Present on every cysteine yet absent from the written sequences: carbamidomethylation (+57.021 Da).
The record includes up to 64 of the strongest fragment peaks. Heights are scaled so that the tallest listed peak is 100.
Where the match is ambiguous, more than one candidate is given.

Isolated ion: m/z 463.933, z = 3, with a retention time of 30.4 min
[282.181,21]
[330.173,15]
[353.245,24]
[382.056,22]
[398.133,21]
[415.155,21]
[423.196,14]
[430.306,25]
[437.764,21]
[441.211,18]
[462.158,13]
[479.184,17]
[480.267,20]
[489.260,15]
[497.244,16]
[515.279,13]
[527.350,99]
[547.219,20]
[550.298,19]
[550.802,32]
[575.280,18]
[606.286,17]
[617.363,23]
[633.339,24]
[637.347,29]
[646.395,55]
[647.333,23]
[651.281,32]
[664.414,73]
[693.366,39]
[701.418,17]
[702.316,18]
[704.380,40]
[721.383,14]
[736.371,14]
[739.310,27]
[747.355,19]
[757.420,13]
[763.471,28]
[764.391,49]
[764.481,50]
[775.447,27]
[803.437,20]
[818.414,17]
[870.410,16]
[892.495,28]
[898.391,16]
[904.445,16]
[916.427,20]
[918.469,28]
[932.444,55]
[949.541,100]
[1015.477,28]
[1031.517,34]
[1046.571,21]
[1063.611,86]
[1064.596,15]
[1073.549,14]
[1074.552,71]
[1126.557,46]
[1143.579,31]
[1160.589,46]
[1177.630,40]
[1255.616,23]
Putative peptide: VLNNGEVHPLAVK
Confidence in the match: confident, 99%
PTMs: none
Formula: C62H104N18O18
Theoretical neutral mass: 1388.7776 Da
Bonds covered: 6 of 12
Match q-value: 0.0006
Order taken from the database: V1-L2, G5-E6, L10-K13
Labelled peaks:
internal-PLA	282.181
internal-NNGE	415.155
internal-GEVH	423.196
y4	430.306
y8-18^2	437.764
y5	527.350
y12-17^2	637.347
y6	664.414
y7	763.471
y9	949.541
y10-17	1046.571
y11-17	1160.589
y11	1177.630

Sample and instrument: The sample was digested using trypsin. MS/MS acquired on timsTOF Pro.